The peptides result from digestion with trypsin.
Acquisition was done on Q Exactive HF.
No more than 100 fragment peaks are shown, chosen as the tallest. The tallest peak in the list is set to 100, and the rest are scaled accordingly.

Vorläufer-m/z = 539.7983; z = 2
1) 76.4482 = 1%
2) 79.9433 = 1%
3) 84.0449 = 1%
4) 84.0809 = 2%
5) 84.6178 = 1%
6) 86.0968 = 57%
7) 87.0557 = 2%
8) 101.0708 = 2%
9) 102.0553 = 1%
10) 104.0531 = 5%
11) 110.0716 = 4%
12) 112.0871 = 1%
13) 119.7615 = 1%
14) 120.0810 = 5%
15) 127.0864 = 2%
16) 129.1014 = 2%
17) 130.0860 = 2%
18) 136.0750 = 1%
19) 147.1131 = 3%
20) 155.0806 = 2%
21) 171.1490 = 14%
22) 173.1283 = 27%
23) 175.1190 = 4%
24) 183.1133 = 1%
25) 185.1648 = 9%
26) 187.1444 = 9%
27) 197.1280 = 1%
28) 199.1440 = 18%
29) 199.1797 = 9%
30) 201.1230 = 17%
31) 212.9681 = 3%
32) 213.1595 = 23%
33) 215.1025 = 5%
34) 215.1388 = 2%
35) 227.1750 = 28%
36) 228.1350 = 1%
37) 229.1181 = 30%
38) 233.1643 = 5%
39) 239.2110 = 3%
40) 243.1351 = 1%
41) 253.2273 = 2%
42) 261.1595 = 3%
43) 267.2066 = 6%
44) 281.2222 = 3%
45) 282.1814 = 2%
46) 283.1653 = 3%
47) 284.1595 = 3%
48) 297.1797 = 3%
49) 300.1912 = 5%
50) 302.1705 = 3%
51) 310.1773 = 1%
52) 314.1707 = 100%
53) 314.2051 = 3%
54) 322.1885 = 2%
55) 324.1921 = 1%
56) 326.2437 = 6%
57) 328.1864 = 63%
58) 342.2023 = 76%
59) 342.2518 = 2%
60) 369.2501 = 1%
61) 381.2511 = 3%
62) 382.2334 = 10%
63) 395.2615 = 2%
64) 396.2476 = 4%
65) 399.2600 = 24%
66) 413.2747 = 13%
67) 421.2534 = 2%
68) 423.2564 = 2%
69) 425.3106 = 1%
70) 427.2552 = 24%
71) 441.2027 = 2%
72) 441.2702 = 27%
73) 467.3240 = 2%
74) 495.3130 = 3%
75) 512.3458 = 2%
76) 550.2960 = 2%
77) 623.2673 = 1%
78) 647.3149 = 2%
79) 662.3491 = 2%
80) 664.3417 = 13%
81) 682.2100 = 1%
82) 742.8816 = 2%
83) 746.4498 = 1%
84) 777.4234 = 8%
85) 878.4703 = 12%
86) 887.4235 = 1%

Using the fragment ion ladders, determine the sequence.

A precursor at m/z 539.7983 with charge 2+ means a neutral mass of 1077.582 Da.

y series, read from the C-terminus, beginning at water plus a proton (19.018):
y1 175.1190: +156.1012 = R
y2 322.1885: +147.0695 = F
y3 421.2534: +99.0649 = V
y4 550.2960: +129.0426 = E
y5 664.3417: +114.0457 = N
y6 777.4234: +113.0817 = L/I
y7 878.4703: +101.0469 = T
End of the y ladder to MH+: 200.12 = a gap consistent with L/I + S, or T + V

b series, N-terminal end first, starting from the mass of a proton (1.007):
b2 201.1230: +200.1157 = a gap consistent with L/I + S, or T + V
b3 302.1705: +101.0475 = T

Partial sequence: (200.1157 Da)TLNEVFR. Leu and Ile weigh the same, so both are written L.

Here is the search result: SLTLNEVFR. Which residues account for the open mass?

200.1157 Da is SL, whose residues add up to 200.116.
Total: 1077.582 Da calculated, 1077.582 Da from the precursor.

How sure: 0.99
Peak identities: 84.0449 = imm E-18, 86.0968 = imm L/I, 87.0557 = imm N, 102.0553 = imm E, 112.0871 = imm R-17, 120.0810 = imm F, 173.1283 = a2, 175.1190 = y1, 183.1133 = b2-18, 201.1230 = b2, 284.1595 = b3-18, 302.1705 = b3, 322.1885 = y2, 421.2534 = y3, 550.2960 = y4, 647.3149 = y5-17, 664.3417 = y5, 777.4234 = y6, 878.4703 = y7